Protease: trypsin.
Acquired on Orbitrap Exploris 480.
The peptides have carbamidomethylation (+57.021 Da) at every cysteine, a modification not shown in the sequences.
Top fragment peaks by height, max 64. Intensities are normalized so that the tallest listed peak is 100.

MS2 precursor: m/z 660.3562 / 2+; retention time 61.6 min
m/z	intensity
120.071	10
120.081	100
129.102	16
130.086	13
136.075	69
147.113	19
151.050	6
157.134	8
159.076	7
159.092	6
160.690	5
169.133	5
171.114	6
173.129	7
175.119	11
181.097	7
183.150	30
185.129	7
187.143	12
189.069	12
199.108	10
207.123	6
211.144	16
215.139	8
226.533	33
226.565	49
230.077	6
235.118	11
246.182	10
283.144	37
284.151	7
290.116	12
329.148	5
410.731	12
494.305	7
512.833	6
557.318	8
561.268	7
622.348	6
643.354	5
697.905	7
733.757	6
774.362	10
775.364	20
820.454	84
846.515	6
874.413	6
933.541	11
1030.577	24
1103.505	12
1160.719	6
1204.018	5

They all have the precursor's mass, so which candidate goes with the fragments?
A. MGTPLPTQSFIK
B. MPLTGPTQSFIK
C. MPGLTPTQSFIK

A, that is, MGTPLPTQSFIK.

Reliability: high, 99%
Peak labels: 120.081 = Imm-F; 129.102 = y1-H2O; 130.086 = y1-NH3; 147.113 = y1; 189.069 = b2; 290.116 = b3; 410.731 = y7^2; 494.305 = y4; 557.318 = y10-H2O^2; 561.268 = int(PTQSF); 622.348 = y5; 820.454 = y7; 933.541 = y8; 1030.577 = y9